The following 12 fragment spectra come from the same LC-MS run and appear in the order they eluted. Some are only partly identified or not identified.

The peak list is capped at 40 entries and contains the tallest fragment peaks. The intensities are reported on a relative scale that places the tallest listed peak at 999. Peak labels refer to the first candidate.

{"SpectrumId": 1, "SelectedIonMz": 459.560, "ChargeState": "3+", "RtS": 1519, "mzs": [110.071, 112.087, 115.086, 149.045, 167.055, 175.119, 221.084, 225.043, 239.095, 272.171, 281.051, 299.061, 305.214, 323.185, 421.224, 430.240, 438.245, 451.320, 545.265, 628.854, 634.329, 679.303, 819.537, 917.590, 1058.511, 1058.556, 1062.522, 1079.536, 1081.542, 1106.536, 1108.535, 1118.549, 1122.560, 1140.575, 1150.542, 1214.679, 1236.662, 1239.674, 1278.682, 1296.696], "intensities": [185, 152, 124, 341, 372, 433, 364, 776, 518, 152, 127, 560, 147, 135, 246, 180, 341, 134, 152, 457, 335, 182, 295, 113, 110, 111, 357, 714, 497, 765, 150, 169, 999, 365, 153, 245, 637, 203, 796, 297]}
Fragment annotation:
- 175.119: y1 +R
- 634.329: y5
- 323.185: b3-H3PO4^2
- 112.087: imm R-NH3
- 305.214: tag ion
Proposed peptides:
- [TMTpro]-DRS[Phospho]PQYAR | 90%
Modifications: a TMTpro tag on the N-terminus and phosphorylation on S3; Bonds covered: 2 of 7; Species: Mus musculus

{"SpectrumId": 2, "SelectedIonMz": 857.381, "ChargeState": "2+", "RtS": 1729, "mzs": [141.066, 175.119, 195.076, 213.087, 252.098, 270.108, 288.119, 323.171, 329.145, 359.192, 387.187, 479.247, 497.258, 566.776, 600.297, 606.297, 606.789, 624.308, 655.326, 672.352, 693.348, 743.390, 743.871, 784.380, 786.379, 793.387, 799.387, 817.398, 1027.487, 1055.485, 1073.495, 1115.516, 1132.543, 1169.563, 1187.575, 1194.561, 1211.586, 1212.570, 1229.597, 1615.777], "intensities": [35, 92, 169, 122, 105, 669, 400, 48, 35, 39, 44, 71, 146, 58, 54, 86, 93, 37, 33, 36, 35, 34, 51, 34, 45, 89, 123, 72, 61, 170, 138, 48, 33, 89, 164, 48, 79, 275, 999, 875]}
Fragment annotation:
- 175.119: y1 +R
- 288.119: b3 +[Acetyl]-STG
- 387.187: b4 +V
- 672.352: y6-H3PO4
- 743.390: y7-H3PO4
- 1132.543: y12-H3PO4
- 566.776: y12-H3PO4^2
- 1229.597: y13-H3PO4
- 693.348: y15-H3PO4^2
- 743.871: y16-H3PO4^2
- 213.087: b2-H2O
- 270.108: b3-H2O
- 1027.487: b12-H2O
- 359.192: a4
- 329.145: internal-PSGS
Proposed peptides:
- [Acetyl]-STGVPSGSSAATGS[Phospho]NRR | 65%
- [Acetyl]-STGVPSGSSAAT[Phospho]GSNRR | 25%
Species: Mus musculus

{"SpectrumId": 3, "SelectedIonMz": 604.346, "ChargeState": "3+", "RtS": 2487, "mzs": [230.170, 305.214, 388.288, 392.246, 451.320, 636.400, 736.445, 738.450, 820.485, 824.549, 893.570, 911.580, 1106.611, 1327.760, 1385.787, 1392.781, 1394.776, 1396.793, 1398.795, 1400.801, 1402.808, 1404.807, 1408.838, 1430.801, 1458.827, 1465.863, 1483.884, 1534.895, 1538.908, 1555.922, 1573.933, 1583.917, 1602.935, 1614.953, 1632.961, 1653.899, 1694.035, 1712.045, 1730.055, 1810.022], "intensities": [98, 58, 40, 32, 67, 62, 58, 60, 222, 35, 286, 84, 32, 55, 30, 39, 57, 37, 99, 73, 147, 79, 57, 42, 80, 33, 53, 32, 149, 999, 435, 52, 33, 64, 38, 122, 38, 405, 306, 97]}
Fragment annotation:
- 451.320: y1 +K[TMTpro]
- 636.400: y3 +GQ
- 820.485: y5 +PS
- 392.246: b1 +[TMTpro]-S
- 824.549: b2 +K[TMTpro]
- 893.570: b3-H3PO4
- 305.214: tag ion
Proposed peptides:
- [TMTpro]-SK[TMTpro]S[Phospho]PSGQK[TMTpro] | 80%
- [TMTpro]-SK[TMTpro]SPS[Phospho]GQK[TMTpro] | 10%

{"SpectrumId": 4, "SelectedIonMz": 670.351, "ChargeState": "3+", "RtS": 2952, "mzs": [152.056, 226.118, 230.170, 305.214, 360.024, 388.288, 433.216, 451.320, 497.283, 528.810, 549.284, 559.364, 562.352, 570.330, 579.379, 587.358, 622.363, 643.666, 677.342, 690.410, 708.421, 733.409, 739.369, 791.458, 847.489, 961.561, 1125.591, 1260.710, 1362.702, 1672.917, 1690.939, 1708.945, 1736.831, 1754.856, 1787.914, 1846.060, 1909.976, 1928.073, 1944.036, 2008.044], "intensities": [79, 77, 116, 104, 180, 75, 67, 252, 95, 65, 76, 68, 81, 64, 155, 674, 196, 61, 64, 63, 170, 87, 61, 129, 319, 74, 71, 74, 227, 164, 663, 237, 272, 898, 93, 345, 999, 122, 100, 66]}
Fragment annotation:
- 451.320: y1 +K[TMTpro]
- 579.379: y2 +Q
- 708.421: y3 +E
- 562.352: y2-NH3
- 690.410: y3-H2O
- 791.458: y4-CH4SO
- 961.561: y6-CH4SO
- 1260.710: y9-CH4SO
- 587.358: b3-H3PO4
- 433.216: b5-H2O^2
- 528.810: b8-H3PO4^2
- 305.214: tag ion
Proposed peptides:
- [TMTpro]-RGS[Phospho]PTTGLM[Oxidation]EQK[TMTpro] | 70%
- [TMTpro]-RGSPTT[Phospho]GLM[Oxidation]EQK[TMTpro] | 10%
- [TMTpro]-RGSPT[Phospho]TGLM[Oxidation]EQK[TMTpro] | 10%
Species: Mus musculus

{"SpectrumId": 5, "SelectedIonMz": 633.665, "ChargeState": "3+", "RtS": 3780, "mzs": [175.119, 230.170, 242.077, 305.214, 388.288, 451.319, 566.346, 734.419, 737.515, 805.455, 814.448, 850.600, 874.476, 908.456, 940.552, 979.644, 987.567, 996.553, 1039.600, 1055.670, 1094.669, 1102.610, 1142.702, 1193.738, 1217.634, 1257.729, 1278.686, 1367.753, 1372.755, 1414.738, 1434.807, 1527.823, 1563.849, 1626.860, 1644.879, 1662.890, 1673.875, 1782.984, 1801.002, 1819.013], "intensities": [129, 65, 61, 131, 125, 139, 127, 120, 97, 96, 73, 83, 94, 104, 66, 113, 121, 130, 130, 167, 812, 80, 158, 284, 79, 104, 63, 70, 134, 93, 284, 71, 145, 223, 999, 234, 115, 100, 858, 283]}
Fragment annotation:
- 175.119: y1 +R
- 734.419: y6
- 805.455: y7 +A
- 814.448: b4
- 874.476: y8-H3PO4
- 987.567: y9-H3PO4
- 1367.753: y12-H3PO4
- 996.553: b6-H3PO4
- 1414.738: b10-H3PO4
- 1527.823: b11-H3PO4
- 1626.860: b12-H3PO4
- 305.214: tag ion
Proposed peptides:
- [TMTpro]-ESHRLS[Phospho]APSYLVR | 98%
Modifications: a TMTpro tag on the N-terminus and phosphorylation on S6; Bonds covered: 4 of 12; Species: Mus musculus

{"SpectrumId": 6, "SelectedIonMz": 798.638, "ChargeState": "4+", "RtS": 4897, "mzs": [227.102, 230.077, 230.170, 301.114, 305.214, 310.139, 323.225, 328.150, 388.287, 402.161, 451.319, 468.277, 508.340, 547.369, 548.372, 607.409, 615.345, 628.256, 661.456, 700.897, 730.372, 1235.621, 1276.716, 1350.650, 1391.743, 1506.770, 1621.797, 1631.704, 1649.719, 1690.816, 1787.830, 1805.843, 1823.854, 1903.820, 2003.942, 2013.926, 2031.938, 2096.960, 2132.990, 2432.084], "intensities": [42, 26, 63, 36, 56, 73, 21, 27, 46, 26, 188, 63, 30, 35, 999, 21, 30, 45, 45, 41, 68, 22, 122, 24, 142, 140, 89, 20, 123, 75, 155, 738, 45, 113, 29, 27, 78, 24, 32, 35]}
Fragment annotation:
- 451.319: y1 +K[TMTpro]
- 548.372: y2 +P
- 661.456: y3 +L
- 468.277: b1 +[TMTpro]-Y
- 615.345: b2 +F
- 730.372: b3 +D
- 1276.716: b5 +NK[TMTpro]
- 1391.743: b6 +D
- 1506.770: b7 +D
- 1621.797: b8 +D
- 1903.820: b10 +S[Phospho]D
- 1690.816: b9-H3PO4
- 1805.843: b10-H3PO4
- 2031.938: b12-H3PO4
- 2132.990: b13-H3PO4
- 227.102: internal-PE
- 230.077: internal-DN
- 301.114: internal-AND
- 310.139: internal-PET-H2O
- 328.150: internal-PET
- 402.161: internal-TAND
- 628.256: internal-PETAND
- 305.214: tag ion
Proposed peptides:
- [TMTpro]-YFDNK[TMTpro]DDDS[Phospho]DPETANDLPK[TMTpro] | 85%
- [TMTpro]-YFDNK[TMTpro]DDDSDPET[Phospho]ANDLPK[TMTpro] | 15%
Modifications: a TMTpro tag on the N-terminus, a TMTpro tag on K5, phosphorylation on S9 and a TMTpro tag on K19; Bonds covered: 11 of 18

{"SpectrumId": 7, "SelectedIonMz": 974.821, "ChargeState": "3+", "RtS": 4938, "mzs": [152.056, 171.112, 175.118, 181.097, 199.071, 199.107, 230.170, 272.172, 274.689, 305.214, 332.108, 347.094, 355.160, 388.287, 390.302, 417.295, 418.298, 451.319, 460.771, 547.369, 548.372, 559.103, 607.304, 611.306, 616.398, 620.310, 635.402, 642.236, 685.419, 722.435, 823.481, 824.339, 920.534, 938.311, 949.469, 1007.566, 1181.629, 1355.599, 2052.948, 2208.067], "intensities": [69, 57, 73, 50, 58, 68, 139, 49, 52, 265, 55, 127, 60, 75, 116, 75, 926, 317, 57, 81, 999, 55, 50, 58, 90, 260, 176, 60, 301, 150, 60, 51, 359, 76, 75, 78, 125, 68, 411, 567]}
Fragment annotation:
- 451.319: y1 +K[TMTpro]
- 548.372: y2 +P
- 274.689: y2^2
- 635.402: y3 +S
- 722.435: y4 +S
- 823.481: y5 +T
- 920.534: y6 +P
- 460.771: y6^2
- 1007.566: y7 +S
- 1181.629: y9 +SS
- 418.298: b1 +[TMTpro]-L
- 616.398: b3 +PT
- 1355.599: b10
- 685.419: b4-H3PO4
- 949.469: b6-H2O
- 390.302: a1
- 171.112: internal-PT-CO
- 181.097: internal-PT-H2O
- 199.107: internal-PT
- 332.108: internal-SED
- 305.214: tag ion
Proposed peptides:
- [TMTpro]-LPTS[Phospho]PSGSEDLSSVSSSPTSSPK[TMTpro] | 95%
Modifications: a TMTpro tag on the N-terminus, phosphorylation on S4 and a TMTpro tag on K23; Bonds covered: 11 of 22; Species: Mus musculus

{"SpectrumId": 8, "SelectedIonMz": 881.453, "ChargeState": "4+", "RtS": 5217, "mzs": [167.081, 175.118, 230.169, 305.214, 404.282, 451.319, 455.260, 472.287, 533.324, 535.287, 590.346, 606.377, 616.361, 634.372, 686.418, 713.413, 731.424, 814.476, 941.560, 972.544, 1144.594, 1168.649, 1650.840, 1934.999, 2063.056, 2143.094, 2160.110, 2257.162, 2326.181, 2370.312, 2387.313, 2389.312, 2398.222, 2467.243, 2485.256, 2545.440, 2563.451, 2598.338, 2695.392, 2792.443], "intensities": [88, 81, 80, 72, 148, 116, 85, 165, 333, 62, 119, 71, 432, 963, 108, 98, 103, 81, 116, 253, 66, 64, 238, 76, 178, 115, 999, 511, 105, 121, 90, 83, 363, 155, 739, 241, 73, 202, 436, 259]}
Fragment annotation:
- 175.118: y1 +R
- 472.287: y4 +PSL
- 686.418: y6 +TL
- 814.476: y7 +Q
- 972.544: y9 +SA
- 1144.594: y11 +GD
- 1650.840: y17
- 1934.999: y19 +QR
- 2063.056: y20 +Q
- 2160.110: y21 +P
- 2257.162: y22 +P
- 404.282: b1 +[TMTpro]-V
- 533.324: b2 +E
- 634.372: b3 +T
- 731.424: b4 +P
- 941.560: b6 +PL
- 455.260: y4-NH3
- 535.287: y10-H2O^2
- 2143.094: y21-NH3
- 2326.181: y23-H3PO4
- 616.361: b3-H2O
- 713.413: b4-H2O
- 1168.649: b9-H3PO4
- 606.377: a3
- 305.214: tag ion
Proposed peptides:
- [TMTpro]-VETPPLSAS[Phospho]PPQQRPPGPGTGDSAQTLPSLR | 80%
- [TMTpro]-VETPPLS[Phospho]ASPPQQRPPGPGTGDSAQTLPSLR | 20%
Species: Mus musculus

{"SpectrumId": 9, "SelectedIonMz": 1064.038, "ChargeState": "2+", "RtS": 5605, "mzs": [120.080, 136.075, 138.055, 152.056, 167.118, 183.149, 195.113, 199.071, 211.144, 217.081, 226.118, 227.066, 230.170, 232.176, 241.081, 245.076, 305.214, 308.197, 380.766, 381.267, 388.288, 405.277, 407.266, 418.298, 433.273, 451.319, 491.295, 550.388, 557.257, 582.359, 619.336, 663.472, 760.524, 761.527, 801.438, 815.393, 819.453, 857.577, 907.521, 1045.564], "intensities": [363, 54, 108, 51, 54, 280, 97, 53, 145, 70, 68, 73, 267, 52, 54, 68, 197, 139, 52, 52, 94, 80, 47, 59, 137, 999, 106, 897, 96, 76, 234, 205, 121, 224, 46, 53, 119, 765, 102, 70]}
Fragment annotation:
- 451.319: y1 +K[TMTpro]
- 582.359: y2 +M
- 907.521: y5 +PVE
- 433.273: b1 +[TMTpro]-Q
- 619.336: b3 +AD
- 819.453: b5 +LS
- 801.438: b5-H2O
- 405.277: a1
- 120.080: imm F
- 305.214: tag ion
Proposed peptides:
- [TMTpro]-QADLSFSS[Phospho]PVEMK[TMTpro] | 70%
- [TMTpro]-QADLSFS[Phospho]SPVEMK[TMTpro] | 25%
Species: Mus musculus

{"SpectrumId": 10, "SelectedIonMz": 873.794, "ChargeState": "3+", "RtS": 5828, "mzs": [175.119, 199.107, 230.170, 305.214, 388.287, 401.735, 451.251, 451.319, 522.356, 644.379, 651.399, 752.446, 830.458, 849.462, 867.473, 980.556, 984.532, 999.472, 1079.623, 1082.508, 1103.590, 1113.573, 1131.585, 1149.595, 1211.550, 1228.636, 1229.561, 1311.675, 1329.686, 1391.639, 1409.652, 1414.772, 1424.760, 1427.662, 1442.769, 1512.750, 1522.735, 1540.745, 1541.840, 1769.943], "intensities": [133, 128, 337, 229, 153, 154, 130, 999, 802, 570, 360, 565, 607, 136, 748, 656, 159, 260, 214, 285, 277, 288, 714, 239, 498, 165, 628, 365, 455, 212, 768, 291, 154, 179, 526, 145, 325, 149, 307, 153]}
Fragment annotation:
- 451.319: y1 +K[TMTpro]
- 522.356: y2 +A
- 651.399: y3 +E
- 752.446: y4 +T
- 867.473: y5 +D
- 980.556: y6 +L
- 1079.623: y7 +V
- 999.472: b5
- 1229.561: b7 +TE
- 1427.662: b9 +PT
- 1540.745: b10 +L
- 849.462: y5-H2O
- 644.379: b3-H3PO4
- 830.458: b4-H3PO4
- 451.251: b5-H3PO4^2
- 1082.508: b6-H2O
- 1131.585: b7-H3PO4
- 1211.550: b7-H2O
- 1228.636: b8-H3PO4
- 1329.686: b9-H3PO4
- 1409.652: b9-H2O
- 1442.769: b10-H3PO4
- 1522.735: b10-H2O
- 1541.840: b11-H3PO4
- 1769.943: b13-H3PO4
- 1512.750: a10
- 199.107: internal-PT
- 305.214: tag ion
Proposed peptides:
- [TMTpro]-RNS[Phospho]WATEPTLVLDTEAK[TMTpro] | 99%
Modifications: a TMTpro tag on the N-terminus, phosphorylation on S3 and a TMTpro tag on K17; Bonds covered: 10 of 16; Species: Mus musculus

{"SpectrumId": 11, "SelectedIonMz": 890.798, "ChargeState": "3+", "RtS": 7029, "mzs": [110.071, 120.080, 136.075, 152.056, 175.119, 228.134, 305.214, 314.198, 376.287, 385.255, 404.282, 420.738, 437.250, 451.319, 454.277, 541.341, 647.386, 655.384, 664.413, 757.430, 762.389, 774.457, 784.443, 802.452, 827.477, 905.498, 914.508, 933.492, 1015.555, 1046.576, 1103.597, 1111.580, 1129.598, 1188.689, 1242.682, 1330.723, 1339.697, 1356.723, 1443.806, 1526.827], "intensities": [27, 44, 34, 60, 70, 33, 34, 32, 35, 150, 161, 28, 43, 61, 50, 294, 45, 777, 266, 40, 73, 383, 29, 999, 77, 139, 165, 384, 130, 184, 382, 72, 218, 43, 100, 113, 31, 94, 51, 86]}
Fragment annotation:
- 175.119: y1 +R
- 385.255: y3 +PL
- 762.389: y6 +PLS[Phospho]
- 404.282: b1 +[TMTpro]-V
- 541.341: b2 +H
- 655.384: b3 +N
- 802.452: b4 +F
- 933.492: b5 +M
- 1046.576: b6 +L
- 1103.597: b7 +G
- 1330.723: b9 +LN
- 1443.806: b10 +L
- 454.277: y4-H3PO4
- 664.413: y6-H3PO4
- 827.477: y7-H3PO4
- 914.508: y8-H3PO4
- 1015.555: y9-H3PO4
- 1129.598: y10-H3PO4
- 1242.682: y11-H3PO4
- 1356.723: y12-H3PO4
- 1526.827: y14-H3PO4
- 784.443: b4-H2O
- 376.287: a1
- 774.457: a4
- 905.498: a5
- 228.134: internal-LN
- 110.071: imm H
- 120.080: imm F
- 136.075: imm Y
- 305.214: tag ion
Proposed peptides:
- [TMTpro]-VHNFMLGLNLNTSYPLS[Phospho]PLR | 99%
Modifications: a TMTpro tag on the N-terminus and phosphorylation on S17; Bonds covered: 12 of 19; Species: Mus musculus

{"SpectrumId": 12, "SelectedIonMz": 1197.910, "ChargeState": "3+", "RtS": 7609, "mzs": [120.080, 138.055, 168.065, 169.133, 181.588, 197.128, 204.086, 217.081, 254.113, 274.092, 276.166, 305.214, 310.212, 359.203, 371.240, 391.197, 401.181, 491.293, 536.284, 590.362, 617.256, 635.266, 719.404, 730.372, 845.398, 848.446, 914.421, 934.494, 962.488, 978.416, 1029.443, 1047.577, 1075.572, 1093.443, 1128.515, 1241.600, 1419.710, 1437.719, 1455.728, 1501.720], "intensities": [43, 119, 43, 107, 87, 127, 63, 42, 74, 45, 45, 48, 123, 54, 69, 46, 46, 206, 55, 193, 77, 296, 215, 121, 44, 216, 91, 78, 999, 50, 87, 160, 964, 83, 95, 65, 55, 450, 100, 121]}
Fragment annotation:
- 276.166: y2 +TR
- 536.284: y4 +IM[Oxidation]
- 491.293: b1 +[TMTpro]-W
- 590.362: b2 +V
- 719.404: b3 +E
- 848.446: b4 +E
- 962.488: b5 +N
- 1075.572: b6 +I
- 359.203: y3-CH4SO
- 730.372: y6-CH4SO
- 845.398: y7-CH4SO
- 978.416: y8-H3PO4
- 1093.443: y9-H3PO4
- 1501.720: y13-H3PO4
- 934.494: a5
- 1047.577: a6
- 169.133: internal-PV-CO
- 197.128: internal-PV
- 217.081: internal-TD
- 310.212: internal-LPV
- 635.266: internal-PSSFTD
- 120.080: imm F
- 305.214: tag ion
Proposed peptides:
- [TMTpro]-WVEENIPSSFTDVALPVLVDS[Phospho]DEEIM[Oxidation]TR | 90%
Modifications: a TMTpro tag on the N-terminus, phosphorylation on S21 and oxidation on M26; Bonds covered: 8 of 27; Species: Mus musculus

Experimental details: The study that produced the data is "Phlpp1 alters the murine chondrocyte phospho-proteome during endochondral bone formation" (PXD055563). The sample material stems from Mus musculus. Sample conditions: material: chondrocytes; extract: phosphopeptide enriched (Fe-NTA); fraction: 08. The proteins underwent trypsin digestion. The experiment used Orbitrap Fusion Lumos as its mass spectrometer.